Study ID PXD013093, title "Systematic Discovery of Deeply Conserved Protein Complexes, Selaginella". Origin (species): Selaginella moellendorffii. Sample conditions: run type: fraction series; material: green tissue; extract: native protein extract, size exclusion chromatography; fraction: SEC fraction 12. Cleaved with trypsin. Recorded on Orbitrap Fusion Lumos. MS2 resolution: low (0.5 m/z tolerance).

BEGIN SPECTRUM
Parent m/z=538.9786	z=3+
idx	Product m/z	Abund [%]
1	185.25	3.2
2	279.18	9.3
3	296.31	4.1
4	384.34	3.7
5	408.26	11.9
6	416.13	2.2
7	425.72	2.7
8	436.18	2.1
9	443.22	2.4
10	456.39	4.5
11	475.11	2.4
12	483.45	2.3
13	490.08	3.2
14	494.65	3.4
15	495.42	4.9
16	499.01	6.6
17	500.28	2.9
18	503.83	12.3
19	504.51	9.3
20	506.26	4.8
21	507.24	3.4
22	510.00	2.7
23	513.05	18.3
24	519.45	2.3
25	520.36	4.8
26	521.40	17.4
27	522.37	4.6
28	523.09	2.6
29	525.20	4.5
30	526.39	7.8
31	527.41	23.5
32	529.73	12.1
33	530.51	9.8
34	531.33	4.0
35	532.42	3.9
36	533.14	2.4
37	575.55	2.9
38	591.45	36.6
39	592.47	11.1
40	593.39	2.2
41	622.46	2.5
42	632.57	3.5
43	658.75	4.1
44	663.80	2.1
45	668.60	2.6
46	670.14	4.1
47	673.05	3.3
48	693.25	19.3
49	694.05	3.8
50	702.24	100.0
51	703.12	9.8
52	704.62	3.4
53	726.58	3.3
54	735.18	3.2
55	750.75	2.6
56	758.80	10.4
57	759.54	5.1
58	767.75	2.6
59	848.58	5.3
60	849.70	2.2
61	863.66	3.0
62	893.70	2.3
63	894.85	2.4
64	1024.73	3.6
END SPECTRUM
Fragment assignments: 185.25 -> a2 | 384.34 -> b7²⁺ | 503.83 -> b10-H2O²⁺ | 513.05 -> b10²⁺ | 591.45 -> y5 | 592.47 -> y5 13C | 693.25 -> y13-H2O²⁺ | 702.24 -> y13²⁺ | 704.62 -> y6 | 735.18 -> b14²⁺ | 758.80 -> y14²⁺ | 848.58 -> y8 | 849.70 -> y8 13C | 1024.73 -> b10
Suggested sequence: VLSRPDVGSLPSIFK (99%)
Mods: none | Molecular formula: C74H123N19O21 | Monoisotopic mass: 1613.9141 Da | Bond coverage: 6 of 14 | Neutral mass: 1613.914 Da | Residues whose order the peaks leave open: S3-V7, G8-S9, P11-F14